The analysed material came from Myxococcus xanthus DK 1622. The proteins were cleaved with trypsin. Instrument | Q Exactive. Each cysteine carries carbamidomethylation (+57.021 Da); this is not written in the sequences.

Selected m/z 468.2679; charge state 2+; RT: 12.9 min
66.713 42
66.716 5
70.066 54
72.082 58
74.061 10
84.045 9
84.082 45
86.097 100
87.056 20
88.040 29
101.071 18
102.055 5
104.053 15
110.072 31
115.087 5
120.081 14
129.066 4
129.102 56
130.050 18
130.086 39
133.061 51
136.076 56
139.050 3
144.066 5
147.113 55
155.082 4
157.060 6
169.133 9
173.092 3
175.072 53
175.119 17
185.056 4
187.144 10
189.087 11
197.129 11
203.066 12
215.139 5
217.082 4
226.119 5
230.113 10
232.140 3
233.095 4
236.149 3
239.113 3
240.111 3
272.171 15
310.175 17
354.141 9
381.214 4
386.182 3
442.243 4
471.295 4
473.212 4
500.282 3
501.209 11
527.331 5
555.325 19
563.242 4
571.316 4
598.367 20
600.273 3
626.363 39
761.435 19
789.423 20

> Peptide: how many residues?
The peptide is 8 residues long.

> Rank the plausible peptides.
RDAVLAYK - 95%

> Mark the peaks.
147.113 is y1 | 310.175 is y2 | 381.214 is y3 | 442.243 is b4 | 555.325 is b5 | 626.363 is b6 | 789.423 is b7 | 129.102 is y1-H2O | 130.086 is y1-NH3 | 527.331 is a5 | 598.367 is a6 | 761.435 is a7 | 72.082 is imm(V) | 84.082 is imm(K-NH3) | 86.097 is imm(L/I) | 88.040 is imm(D) | 136.076 is imm(Y)

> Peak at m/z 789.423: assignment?
m/z 789.423 is identified as b7, representing the first 7 residues (RDAVLAY), charge 1+.

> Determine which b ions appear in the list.
b4, b5, b6 and b7.

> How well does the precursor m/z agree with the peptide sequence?
Computed m/z 468.2691, giving -2.5 ppm error.